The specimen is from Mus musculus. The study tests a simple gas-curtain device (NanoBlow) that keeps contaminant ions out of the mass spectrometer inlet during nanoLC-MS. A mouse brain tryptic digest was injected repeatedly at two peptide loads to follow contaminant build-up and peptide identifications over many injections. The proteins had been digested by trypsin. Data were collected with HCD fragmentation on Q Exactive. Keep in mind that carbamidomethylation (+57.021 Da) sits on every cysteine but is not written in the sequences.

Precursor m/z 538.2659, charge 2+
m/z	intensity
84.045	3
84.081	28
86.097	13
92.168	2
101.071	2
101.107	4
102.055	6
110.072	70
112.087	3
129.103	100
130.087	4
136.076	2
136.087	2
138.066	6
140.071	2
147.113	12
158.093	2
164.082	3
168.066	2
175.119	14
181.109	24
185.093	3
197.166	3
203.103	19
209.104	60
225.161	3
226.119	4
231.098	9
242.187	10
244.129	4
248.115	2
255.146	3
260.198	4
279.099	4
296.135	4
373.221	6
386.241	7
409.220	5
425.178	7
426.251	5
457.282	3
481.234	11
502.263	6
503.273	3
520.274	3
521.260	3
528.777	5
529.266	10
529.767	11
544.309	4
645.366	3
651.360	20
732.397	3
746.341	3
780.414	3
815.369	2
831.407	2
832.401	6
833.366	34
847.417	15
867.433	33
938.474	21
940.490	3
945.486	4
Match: HASEPQPGPR
Chance of being right: 0.99
Mods: none
Elemental formula: C45H70N16O15
Theoretical neutral mass: 1074.5207 Da
Precursor error: -3.2 ppm
Explained intensity: 46%
Cleavages seen: 6 of 9
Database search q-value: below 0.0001
Species: Mus musculus
Precursor neutral mass: 1074.517 Da
Residues whose order the peaks leave open: P5-Q6, P7-P9
Fragment matches:
mz,ion
175.119,y1
426.251,y4
651.360,y6
780.414,y7
867.433,y8
938.474,y9
209.104,b2
296.135,b3
425.178,b4
158.093,y1-NH3
255.146,y2-NH3
409.220,y4-NH3
181.109,a2
529.266,precursor-H2O++
226.119,int. PQ
84.045,imm E-H2O
101.071,imm Q
102.055,imm E
110.072,imm H
112.087,imm R-NH3
529.767,precursor-H2O++ isotope